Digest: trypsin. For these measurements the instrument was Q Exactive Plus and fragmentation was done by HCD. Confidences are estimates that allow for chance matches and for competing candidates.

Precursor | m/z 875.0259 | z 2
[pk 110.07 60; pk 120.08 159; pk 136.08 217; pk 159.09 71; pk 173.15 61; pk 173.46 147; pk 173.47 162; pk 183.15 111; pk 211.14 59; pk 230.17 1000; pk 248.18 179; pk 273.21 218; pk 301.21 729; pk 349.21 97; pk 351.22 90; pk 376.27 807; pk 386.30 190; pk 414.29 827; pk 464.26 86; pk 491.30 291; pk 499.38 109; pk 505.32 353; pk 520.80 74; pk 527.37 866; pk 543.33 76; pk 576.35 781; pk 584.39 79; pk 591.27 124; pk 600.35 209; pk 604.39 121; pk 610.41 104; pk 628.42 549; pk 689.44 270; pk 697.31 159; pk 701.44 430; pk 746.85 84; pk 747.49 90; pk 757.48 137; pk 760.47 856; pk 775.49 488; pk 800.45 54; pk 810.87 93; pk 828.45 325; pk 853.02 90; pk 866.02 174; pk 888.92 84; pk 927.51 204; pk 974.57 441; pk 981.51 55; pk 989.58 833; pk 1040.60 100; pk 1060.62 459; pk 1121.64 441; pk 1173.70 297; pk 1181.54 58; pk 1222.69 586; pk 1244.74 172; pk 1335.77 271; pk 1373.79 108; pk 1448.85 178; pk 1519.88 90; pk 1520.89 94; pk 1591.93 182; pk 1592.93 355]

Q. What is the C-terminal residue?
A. Lysine [K].

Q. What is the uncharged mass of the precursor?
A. Taking the proton mass 1.00728 off the m/z and then multiplying by 2 gives 1748.037 Da.

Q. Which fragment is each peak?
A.
ion	m/z
y(1)	376.27
y(2)	505.32
y(3)	576.35
y(4)	689.44
y(5)	760.47
y(7)	974.57
y(8)	1121.64
y(9)	1222.69
y(10)	1335.77
y(11)	1448.85
b(1)	301.21
b(2)	414.29
b(3)	527.37
b(4)	628.42
b(5)	775.49
b(7)	989.58
b(8)	1060.62
b(9)	1173.70
b(10)	1244.74
b(11)	1373.79
b(4)-H2O	610.41
b(5)-H2O	757.48
a(1)	273.21
a(2)	386.30
a(3)	499.38
a(5)	747.49
precursor-H2O++	866.02
imm F	120.08
cleaved tag	230.17

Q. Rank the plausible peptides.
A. {"(tmt)-ALLTFVDAIAEK(tmt)": 0.99}